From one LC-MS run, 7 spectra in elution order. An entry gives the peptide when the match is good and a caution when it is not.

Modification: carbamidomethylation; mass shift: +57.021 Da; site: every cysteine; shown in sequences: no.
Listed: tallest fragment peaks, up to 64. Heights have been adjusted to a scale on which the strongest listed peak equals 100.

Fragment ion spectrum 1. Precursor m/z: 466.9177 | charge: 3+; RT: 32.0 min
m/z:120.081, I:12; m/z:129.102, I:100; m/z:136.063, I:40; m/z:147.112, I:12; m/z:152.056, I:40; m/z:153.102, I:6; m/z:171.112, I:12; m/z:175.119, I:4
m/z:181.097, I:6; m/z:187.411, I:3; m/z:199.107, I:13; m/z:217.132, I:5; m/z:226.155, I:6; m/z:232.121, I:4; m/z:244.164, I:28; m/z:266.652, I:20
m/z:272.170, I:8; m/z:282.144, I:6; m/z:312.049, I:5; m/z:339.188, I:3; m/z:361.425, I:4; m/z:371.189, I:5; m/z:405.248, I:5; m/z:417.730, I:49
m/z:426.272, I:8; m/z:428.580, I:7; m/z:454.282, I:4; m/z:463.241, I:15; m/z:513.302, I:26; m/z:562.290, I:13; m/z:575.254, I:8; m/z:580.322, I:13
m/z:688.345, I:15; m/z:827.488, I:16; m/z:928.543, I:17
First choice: KFPTTATKIS(ph)PK, good, 95%
What each peak is: 120.081: Imm-F, 129.102: y1-H2O, 147.112: y1, 226.155: y2-H2O, 244.164: y2, 426.272: y4-H3PO4, 463.241: y8^2, 513.302: y10-H3PO4^2, 562.290: y10^2, 827.488: y8-H3PO4, 928.543: y9-H3PO4

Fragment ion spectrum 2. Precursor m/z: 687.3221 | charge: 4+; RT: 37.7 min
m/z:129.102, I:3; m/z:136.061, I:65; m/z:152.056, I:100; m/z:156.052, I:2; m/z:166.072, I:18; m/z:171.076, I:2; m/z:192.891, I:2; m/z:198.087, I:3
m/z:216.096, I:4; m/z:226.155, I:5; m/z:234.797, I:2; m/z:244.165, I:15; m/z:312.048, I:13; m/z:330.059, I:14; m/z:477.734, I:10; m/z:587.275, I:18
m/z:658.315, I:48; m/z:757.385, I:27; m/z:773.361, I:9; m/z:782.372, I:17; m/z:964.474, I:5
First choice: RLDSDAVNTIESQSVS(ph)PDHNKEPK, tentative, 55% or RLDSDAVNTIES(ph)QSVSPDHNKEPK, speculative, 15% or RLDSDAVNTIESQS(ph)VSPDHNKEPK, speculative, 15% or RLDSDAVNT(ph)IESQSVSPDHNKEPK, speculative, 10%
The site of the modification is ambiguous.
What each peak is for the first candidate: 129.102: y1-H2O, 226.155: y2-H2O, 244.165: y2, 477.734: b9-H2O^2, 587.275: b5, 658.315: b6, 757.385: b7, 782.372: y14-H3PO4^2, 964.474: y8

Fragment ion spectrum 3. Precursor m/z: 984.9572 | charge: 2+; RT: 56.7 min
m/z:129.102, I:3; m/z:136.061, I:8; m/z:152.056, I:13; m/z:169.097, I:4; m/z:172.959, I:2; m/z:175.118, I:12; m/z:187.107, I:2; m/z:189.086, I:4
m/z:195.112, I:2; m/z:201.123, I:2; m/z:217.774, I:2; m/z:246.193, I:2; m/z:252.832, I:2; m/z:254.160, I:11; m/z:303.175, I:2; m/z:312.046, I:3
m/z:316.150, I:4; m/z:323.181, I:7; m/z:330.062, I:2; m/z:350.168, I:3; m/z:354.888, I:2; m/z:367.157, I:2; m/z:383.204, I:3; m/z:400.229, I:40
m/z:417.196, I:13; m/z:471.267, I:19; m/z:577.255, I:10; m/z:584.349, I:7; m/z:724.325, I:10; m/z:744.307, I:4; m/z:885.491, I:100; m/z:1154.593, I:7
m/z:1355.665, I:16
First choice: TSLDVSNS(ph)AEPGFLAPGAR, good, 95%
What each peak is: 169.097: internal AP, 175.118: y1, 187.107: internal VS, 189.086: b2, 201.123: internal SL, 303.175: y3, 316.150: internal SLD, 383.204: y4-NH3, 400.229: y4, 417.196: b4, 471.267: y5, 584.349: y6, 885.491: y9, 1154.593: y12-H3PO4, 1355.665: y14-H3PO4

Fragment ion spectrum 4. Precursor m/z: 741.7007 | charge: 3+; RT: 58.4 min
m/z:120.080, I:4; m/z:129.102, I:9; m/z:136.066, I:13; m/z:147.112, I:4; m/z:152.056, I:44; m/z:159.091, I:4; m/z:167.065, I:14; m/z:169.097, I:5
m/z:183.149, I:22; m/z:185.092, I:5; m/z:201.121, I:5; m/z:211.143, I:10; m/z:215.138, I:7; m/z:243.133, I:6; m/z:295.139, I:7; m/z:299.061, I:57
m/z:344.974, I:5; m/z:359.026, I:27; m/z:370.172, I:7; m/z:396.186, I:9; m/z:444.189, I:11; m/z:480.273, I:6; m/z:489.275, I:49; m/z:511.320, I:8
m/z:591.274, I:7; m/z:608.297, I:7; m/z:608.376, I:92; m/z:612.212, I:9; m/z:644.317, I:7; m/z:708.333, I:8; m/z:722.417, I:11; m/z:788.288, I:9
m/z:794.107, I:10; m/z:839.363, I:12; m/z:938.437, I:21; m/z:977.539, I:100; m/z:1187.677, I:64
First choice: SPQT(ph)PSQMVPLPSANPPGPLK, tentative, 45% or S(ph)PQTPSQMVPLPSANPPGPLK, tentative, 40% or SPQTPS(ph)QMVPLPSANPPGPLK, speculative, 15%
The site of the modification is ambiguous.
What each peak is for the first candidate: 129.102: y1-H2O, 147.112: y1, 183.149: internal PL-CO, 185.092: b2, 211.143: internal PL, 295.139: b3-H2O, 370.172: internal PSAN, 396.186: b4-H3PO4, 444.189: internal PSQM, 480.273: y10-H2O^2, 489.275: y10^2, 511.320: y5, 608.376: y6, 708.333: b7-H3PO4, 722.417: y7, 788.288: b7-H2O, 839.363: b8-H3PO4, 938.437: b9-H3PO4, 977.539: y10, 1187.677: y12

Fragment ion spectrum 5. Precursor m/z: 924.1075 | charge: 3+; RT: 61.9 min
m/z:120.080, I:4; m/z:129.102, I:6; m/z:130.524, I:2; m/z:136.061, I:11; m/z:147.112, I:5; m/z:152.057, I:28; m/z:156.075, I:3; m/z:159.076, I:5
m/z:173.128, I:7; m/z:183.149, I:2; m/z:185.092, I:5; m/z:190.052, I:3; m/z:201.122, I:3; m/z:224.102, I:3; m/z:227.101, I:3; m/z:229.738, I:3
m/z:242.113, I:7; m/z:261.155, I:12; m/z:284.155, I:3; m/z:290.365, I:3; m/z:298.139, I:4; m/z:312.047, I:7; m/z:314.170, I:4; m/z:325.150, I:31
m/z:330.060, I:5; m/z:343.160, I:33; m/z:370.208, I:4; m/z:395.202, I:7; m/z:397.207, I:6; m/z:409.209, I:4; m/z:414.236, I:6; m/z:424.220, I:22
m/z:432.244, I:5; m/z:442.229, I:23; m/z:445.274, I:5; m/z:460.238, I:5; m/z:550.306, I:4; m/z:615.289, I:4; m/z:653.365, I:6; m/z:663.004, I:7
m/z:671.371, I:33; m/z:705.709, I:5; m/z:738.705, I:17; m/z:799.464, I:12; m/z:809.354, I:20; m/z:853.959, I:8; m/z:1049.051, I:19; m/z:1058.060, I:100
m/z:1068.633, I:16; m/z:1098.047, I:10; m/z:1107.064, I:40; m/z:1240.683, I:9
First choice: TGTTVPES(ph)IHS(ph)FIGDGLVKPEALNK, good, 90%
What each peak is: 120.080: Imm-F, 129.102: y1-H2O, 147.112: y1, 159.076: b2, 242.113: b3-H2O, 261.155: y2, 298.139: internal PEA, 314.170: internal EAL, 343.160: b4-H2O, 432.244: a5, 442.229: b5-H2O, 445.274: y4, 460.238: b5, 653.365: y6-H2O, 671.371: y6, 799.464: y7, 853.959: y16-H3PO4^2, 1068.633: y10, 1240.683: y12

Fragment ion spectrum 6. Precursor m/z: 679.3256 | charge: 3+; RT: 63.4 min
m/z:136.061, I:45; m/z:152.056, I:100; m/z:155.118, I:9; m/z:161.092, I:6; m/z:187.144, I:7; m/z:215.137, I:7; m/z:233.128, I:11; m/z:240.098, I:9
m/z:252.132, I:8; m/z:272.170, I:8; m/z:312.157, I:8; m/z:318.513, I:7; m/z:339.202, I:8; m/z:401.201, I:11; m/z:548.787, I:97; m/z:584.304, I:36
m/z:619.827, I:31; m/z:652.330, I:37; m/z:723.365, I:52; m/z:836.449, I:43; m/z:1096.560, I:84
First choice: TSS(ph)LDTLAAPYLAGHWPR, speculative, 30% or TS(ph)SLDTLAAPYLAGHWPR, speculative, 30% or T(ph)SSLDTLAAPYLAGHWPR, speculative, 20% or TSSLDT(ph)LAAPYLAGHWPR, speculative, 10%
The site of the modification is ambiguous.
What each peak is for the first candidate: 161.092: a2, 187.144: internal TL-CO, 215.137: internal TL, 272.170: y2, 401.201: internal DTLA, 548.787: y9^2, 584.304: y10^2, 619.827: y11^2, 652.330: y5, 723.365: y6, 836.449: y7, 1096.560: y9

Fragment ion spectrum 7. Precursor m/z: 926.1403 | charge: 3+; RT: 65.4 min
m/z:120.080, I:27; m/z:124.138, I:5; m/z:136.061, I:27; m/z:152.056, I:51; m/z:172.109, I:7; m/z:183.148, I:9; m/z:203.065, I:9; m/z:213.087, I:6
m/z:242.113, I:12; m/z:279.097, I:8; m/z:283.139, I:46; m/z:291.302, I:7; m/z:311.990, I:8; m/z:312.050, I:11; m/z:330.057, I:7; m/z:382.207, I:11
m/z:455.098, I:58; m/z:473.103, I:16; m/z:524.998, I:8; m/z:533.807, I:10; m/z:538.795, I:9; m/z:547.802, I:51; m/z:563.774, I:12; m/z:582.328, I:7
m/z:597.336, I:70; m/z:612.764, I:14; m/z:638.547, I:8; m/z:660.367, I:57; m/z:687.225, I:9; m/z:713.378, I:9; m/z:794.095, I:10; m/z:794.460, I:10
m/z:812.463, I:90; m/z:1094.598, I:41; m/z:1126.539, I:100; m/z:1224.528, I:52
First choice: LFTHTIVPGQVLFVPDANS(ph)PSSTLR, tentative, 60% or something else, tentative, 40%
What each peak is: 120.080: Imm-F, 213.087: internal PD, 283.139: internal PGQ, 382.207: internal VPGQ, 538.795: b10-H2O^2, 547.802: b10^2, 563.774: y11-H3PO4^2, 597.336: b11^2, 612.764: y11^2, 660.367: y6, 794.460: b7-H2O, 812.463: b7, 1094.598: b10, 1126.539: y11-H3PO4, 1224.528: y11

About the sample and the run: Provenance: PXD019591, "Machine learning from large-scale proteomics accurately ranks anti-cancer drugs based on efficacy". Sampled organism(s): Homo sapiens. Sample conditions: material: cancer cell line. The digesting enzyme was trypsin. The data come from Q Exactive Plus.